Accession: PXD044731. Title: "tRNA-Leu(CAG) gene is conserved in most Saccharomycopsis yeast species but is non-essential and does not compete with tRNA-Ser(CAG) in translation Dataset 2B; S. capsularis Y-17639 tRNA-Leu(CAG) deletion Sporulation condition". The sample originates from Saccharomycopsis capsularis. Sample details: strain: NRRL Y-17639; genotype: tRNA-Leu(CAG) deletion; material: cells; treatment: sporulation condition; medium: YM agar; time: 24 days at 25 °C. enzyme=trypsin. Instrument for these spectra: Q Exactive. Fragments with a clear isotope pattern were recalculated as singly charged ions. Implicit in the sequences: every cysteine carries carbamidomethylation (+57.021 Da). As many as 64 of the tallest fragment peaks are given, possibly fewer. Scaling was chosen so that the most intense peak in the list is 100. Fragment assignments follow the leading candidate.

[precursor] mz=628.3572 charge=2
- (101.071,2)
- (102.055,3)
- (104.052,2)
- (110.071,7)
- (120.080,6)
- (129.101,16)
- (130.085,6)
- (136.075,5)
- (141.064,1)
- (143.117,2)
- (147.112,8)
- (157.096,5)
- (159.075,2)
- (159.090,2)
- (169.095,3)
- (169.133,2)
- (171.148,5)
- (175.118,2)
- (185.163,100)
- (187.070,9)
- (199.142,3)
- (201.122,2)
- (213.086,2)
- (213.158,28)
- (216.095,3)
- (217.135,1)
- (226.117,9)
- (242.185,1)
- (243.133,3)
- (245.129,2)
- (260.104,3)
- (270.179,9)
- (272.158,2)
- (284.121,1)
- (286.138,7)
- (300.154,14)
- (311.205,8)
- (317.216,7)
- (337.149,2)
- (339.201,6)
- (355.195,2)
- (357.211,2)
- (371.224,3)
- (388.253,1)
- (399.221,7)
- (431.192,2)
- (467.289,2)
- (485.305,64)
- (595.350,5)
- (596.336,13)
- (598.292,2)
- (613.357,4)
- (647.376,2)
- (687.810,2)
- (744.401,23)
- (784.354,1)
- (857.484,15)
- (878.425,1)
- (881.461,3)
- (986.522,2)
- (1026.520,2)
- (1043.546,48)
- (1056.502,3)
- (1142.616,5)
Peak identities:
ion	m/z
immonium Q	101.071
immonium E	102.055
immonium M	104.052
y(1)-18	129.101
y(1)-17	130.085
y(1)	147.112
internal VG	157.096
internal GE-28	159.075
internal PA	169.095
a(2)	185.163
internal GE	187.070
b(2)	213.158
internal LM-28	217.135
internal QP	226.117
a(3)	242.185
internal EL	243.133
internal LM	245.129
internal MQ	260.104
b(3)	270.179
internal VGE	286.138
internal GEL	300.154
y(3)	317.216
internal PAGL	339.201
y(4)-17	371.224
y(4)	388.253
b(4)	399.221
internal GELM	431.192
y(5)	485.305
y(6)-17	596.336
y(6)	613.357
y(7)	744.401
y(8)	857.484
y(9)	986.522
y(10)-17	1026.520
y(10)	1043.546
y(11)	1142.616
Best hit: IVGELMQPAGLK
Estimated confidence: 99%
PTMs: none
Elemental formula: C56H98N14O16S
Mass error: -0.6 ppm
Matched intensity: 85%
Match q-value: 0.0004
Precursor neutral mass: 1254.700 Da
Order not fixed by the main ion series: G10-L11